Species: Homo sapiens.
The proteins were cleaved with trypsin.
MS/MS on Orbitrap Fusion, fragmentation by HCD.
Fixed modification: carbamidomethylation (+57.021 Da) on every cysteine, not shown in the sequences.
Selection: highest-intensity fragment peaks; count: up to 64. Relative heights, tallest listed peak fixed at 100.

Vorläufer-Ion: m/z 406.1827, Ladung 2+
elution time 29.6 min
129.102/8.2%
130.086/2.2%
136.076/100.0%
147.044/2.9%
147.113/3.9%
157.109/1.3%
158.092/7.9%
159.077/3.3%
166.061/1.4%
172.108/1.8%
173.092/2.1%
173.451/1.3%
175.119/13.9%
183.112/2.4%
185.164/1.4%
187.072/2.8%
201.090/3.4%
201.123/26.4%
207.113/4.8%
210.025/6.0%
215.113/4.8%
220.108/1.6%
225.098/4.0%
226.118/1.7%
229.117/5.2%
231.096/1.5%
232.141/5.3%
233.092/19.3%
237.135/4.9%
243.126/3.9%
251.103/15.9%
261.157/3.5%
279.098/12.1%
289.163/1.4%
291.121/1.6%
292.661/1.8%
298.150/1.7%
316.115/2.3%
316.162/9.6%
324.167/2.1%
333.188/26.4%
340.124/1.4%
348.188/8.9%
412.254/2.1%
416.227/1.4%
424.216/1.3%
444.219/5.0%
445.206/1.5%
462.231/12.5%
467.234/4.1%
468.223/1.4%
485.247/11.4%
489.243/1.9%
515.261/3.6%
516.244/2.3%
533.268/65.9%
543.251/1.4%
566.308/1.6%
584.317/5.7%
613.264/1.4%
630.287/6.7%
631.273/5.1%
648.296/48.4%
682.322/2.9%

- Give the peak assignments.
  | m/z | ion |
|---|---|
| 175.119 | y1 |
| 232.141 | y2 |
| 333.188 | y3 |
| 462.231 | y4 |
| 533.268 | y5 |
| 648.296 | y6 |
| 279.098 | b2 |
| 157.109 | y1-H2O |
| 158.092 | y1-NH3 |
| 215.113 | y2-NH3 |
| 316.162 | y3-NH3 |
| 444.219 | y4-H2O |
| 445.206 | y4-NH3 |
| 515.261 | y5-H2O |
| 516.244 | y5-NH3 |
| 630.287 | y6-H2O |
| 631.273 | y6-NH3 |
| 251.103 | a2 |
| 159.077 | TG internal |
| 187.072 | DA internal |
| 231.096 | ET internal |
| 316.115 | DAE internal |
| 136.076 | imm Y |

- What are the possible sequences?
  YDAETGR
Confidence: 0.99